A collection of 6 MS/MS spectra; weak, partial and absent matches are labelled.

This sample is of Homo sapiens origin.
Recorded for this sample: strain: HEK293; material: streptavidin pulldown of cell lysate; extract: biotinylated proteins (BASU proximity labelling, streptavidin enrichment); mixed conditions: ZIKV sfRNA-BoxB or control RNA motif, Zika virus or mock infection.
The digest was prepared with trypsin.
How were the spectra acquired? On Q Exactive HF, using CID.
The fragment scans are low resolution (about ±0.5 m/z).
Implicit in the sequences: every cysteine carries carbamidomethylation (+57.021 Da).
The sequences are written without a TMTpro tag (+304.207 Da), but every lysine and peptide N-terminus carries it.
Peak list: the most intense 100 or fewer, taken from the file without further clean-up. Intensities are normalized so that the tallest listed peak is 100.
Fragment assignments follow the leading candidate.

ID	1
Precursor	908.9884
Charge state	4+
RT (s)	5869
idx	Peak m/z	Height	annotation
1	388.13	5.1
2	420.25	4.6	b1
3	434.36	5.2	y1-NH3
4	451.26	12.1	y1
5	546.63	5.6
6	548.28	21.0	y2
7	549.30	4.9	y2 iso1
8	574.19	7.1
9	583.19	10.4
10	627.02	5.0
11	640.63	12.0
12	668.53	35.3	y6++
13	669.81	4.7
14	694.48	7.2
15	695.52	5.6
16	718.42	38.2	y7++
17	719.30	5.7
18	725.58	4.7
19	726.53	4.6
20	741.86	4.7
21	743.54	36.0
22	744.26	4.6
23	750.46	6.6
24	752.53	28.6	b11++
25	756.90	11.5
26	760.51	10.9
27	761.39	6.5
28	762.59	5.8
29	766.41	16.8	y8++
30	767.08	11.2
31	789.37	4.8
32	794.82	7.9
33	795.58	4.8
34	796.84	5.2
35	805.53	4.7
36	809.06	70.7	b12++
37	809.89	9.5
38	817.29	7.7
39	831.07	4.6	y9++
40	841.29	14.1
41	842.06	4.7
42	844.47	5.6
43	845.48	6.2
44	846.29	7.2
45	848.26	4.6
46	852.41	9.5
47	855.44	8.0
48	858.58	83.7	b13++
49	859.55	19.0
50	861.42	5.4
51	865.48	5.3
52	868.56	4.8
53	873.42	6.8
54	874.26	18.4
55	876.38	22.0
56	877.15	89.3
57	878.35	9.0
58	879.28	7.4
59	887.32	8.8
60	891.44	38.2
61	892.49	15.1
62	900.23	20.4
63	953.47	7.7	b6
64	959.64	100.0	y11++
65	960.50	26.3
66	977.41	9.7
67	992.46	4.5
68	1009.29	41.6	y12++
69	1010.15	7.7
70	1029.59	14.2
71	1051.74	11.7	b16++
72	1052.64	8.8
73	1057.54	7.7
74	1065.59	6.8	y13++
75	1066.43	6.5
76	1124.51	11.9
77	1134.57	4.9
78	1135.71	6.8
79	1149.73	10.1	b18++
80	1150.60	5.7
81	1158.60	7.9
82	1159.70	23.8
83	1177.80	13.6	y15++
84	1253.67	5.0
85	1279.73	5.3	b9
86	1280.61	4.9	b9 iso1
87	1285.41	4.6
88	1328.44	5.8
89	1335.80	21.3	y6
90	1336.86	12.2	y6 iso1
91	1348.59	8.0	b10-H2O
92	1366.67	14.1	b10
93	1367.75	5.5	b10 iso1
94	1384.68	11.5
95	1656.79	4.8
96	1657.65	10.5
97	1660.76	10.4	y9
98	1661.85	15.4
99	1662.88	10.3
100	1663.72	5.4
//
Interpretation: DTSSEEVNLSHIVPCEPVPEEKPK
Probability: 99%
Other contenders: n/a
Chemical formula: C140[13C]21H261N33[15N]6O52S; Cleavages seen: 13 of 23

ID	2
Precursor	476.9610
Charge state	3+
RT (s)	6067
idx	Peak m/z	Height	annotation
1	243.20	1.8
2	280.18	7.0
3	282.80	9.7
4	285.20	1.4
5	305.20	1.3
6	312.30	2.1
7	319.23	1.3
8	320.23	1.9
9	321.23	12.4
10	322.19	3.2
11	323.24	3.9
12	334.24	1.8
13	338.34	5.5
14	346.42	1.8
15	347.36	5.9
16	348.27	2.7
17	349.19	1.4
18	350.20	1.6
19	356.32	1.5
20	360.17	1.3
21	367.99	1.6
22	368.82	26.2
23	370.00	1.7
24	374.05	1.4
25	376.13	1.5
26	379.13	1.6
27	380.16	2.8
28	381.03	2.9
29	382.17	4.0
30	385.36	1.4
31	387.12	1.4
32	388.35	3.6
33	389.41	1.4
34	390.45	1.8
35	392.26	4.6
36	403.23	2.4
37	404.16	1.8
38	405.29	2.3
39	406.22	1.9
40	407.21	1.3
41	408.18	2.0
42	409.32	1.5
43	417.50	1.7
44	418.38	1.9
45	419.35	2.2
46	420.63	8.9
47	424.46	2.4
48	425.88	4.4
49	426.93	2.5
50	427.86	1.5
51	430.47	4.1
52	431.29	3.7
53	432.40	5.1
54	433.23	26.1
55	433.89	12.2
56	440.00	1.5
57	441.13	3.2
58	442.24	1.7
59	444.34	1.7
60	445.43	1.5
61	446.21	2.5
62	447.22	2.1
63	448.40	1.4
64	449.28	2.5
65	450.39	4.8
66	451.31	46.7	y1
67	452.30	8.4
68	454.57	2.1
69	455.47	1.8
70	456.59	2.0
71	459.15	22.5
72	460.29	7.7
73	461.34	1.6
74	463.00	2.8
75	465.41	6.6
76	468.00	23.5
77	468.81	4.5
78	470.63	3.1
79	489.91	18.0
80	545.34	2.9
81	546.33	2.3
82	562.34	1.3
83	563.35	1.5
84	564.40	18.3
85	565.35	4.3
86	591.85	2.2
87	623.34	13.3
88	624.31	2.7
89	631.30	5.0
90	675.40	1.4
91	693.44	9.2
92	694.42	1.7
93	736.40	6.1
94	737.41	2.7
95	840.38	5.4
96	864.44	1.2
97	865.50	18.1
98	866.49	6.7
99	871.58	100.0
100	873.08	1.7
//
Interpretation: FLEAVNK
Probability: 50%
Other contenders: FLQTSPK [10%]; GNFLEIK [10%]; another sequence or form [30%]
Different peptides fit this precursor.

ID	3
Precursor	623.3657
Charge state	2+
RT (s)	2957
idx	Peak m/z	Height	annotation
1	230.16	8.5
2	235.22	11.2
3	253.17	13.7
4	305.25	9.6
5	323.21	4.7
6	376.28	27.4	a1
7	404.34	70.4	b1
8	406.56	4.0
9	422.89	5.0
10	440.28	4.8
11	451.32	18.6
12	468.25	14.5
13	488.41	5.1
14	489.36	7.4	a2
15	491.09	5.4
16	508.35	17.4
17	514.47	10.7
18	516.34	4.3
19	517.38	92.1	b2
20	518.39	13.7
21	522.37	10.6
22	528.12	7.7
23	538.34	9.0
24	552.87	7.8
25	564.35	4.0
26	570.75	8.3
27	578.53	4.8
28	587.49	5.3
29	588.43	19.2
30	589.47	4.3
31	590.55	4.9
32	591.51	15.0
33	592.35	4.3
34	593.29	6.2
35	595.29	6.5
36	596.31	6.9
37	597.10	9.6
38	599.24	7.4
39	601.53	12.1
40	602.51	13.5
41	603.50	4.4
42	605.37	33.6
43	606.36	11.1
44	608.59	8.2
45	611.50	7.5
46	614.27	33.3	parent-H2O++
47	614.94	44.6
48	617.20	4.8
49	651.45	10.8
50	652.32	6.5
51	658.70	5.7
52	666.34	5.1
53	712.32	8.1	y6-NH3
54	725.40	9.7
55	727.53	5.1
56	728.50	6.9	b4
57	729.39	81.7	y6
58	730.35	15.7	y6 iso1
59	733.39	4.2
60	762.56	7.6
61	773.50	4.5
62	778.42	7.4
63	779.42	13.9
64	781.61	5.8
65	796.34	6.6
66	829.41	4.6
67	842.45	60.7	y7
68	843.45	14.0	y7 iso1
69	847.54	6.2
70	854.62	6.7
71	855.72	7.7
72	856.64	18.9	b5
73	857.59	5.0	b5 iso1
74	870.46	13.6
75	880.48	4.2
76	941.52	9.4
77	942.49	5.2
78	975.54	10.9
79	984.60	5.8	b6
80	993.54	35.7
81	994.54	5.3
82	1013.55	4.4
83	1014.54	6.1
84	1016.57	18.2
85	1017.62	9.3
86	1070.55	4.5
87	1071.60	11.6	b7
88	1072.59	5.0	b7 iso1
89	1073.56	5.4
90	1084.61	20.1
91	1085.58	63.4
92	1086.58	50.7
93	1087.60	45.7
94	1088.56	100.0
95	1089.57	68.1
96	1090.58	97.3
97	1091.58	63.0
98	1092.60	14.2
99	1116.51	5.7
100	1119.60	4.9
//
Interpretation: VIPNQQSR
Probability: 99%
Other contenders: n/a
Chemical formula: C47[13C]7H93N15[15N]2O16; Cleavages seen: 6 of 7

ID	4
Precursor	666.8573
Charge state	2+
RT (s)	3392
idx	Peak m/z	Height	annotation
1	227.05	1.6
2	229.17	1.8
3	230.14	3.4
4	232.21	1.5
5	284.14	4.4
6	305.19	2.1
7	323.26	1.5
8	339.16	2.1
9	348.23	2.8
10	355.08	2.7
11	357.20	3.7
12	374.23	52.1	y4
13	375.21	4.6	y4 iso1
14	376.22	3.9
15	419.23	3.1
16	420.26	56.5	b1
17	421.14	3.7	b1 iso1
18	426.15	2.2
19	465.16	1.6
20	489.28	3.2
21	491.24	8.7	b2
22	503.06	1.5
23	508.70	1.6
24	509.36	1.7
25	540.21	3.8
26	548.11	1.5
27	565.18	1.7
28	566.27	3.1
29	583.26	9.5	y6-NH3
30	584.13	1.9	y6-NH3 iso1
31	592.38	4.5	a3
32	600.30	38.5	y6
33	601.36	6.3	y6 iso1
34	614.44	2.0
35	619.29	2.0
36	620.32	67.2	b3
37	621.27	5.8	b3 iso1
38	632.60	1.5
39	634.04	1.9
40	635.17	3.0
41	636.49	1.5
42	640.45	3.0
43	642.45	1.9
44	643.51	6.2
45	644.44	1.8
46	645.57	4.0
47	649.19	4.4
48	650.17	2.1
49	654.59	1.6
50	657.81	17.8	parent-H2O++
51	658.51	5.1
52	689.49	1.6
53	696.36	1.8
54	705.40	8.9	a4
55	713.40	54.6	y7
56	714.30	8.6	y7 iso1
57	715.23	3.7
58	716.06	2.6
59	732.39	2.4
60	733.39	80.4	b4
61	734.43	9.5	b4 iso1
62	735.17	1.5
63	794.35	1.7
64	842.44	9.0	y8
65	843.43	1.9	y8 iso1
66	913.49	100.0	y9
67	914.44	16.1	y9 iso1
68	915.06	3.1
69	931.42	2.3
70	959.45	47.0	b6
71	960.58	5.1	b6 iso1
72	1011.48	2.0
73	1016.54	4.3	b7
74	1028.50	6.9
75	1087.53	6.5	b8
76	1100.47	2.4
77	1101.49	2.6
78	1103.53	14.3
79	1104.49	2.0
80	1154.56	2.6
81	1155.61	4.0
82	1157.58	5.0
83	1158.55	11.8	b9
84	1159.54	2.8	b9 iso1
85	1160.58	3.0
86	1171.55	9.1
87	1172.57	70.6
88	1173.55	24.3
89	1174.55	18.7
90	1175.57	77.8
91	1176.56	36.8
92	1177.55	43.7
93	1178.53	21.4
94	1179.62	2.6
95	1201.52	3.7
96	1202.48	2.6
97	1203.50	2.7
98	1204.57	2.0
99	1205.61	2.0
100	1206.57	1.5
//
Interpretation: DAEIPEGAAR
Probability: 99%
Other contenders: n/a
Chemical formula: C50[13C]7H94N14[15N]2O20; Cleavages seen: 8 of 9

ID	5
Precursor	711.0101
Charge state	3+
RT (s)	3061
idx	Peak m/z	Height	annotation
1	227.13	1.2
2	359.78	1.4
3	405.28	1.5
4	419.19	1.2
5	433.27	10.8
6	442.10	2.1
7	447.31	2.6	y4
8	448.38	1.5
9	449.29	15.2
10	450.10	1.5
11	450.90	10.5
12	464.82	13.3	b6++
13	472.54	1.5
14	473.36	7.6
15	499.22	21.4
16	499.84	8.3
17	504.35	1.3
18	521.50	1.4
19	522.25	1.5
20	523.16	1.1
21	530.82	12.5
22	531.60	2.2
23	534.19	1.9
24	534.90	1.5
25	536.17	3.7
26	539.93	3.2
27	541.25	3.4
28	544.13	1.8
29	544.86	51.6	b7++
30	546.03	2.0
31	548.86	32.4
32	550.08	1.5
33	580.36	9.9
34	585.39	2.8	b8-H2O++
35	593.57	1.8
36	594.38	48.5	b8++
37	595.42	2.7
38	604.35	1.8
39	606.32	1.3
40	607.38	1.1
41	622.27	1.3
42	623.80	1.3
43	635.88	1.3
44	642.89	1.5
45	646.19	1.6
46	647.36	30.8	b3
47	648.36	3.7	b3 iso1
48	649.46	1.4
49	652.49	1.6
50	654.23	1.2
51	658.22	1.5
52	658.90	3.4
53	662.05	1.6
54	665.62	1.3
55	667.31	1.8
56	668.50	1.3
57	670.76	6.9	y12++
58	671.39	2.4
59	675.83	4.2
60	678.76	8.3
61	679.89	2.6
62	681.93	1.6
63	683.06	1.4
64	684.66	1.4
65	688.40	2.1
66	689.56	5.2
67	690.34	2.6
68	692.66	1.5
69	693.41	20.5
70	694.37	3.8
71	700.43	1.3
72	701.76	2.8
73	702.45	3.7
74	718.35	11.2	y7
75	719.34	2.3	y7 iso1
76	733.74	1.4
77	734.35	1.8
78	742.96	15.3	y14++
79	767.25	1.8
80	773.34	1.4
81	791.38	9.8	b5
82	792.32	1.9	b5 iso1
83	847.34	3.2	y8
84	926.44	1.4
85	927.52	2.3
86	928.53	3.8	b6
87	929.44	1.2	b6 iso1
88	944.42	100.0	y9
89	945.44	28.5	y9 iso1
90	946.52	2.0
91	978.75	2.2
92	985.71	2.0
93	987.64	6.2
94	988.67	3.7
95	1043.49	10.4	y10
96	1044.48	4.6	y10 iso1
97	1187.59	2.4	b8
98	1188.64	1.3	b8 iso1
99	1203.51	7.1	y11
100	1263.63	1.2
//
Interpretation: NLDSGHCVPEPSSSGQR
Probability: 99%
Other contenders: n/a
Chemical formula: C80[13C]7H140N26[15N]2O32S; Cleavages seen: 8 of 16

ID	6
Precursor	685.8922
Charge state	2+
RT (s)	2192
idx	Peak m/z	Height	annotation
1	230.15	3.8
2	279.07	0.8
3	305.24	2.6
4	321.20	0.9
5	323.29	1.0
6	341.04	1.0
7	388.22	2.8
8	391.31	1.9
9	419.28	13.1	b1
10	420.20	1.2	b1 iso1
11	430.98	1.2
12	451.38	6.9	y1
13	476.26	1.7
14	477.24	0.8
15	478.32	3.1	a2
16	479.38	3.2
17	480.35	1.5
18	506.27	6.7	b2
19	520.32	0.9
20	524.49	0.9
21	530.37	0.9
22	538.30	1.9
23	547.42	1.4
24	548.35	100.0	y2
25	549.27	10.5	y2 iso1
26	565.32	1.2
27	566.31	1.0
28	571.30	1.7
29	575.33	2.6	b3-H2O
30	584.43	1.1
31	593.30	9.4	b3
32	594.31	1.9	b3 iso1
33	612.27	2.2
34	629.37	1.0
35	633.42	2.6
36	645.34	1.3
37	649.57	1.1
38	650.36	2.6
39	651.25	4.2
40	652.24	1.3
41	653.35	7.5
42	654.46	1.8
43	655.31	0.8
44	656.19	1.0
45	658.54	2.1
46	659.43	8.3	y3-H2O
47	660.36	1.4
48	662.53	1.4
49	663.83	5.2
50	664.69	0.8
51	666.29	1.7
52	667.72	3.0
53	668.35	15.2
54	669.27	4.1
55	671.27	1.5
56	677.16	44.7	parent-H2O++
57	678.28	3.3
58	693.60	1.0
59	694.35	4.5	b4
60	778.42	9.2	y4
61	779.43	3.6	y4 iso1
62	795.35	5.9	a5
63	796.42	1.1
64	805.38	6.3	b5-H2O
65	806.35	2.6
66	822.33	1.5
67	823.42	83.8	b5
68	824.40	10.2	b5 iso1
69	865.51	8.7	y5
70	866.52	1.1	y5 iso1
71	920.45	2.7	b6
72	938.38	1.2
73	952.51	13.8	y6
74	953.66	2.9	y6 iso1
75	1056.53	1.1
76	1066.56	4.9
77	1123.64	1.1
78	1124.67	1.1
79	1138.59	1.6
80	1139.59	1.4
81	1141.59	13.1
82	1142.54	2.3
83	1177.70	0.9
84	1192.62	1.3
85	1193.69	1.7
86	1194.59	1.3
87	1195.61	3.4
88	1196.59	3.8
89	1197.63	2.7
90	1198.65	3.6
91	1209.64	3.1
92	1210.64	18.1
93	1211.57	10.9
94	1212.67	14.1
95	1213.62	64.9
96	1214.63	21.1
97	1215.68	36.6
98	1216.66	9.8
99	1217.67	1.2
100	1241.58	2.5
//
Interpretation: NSSTEPK
Probability: 99%
Other contenders: n/a
Chemical formula: C46[13C]14H101N11[15N]4O20; Cleavages seen: 6 of 6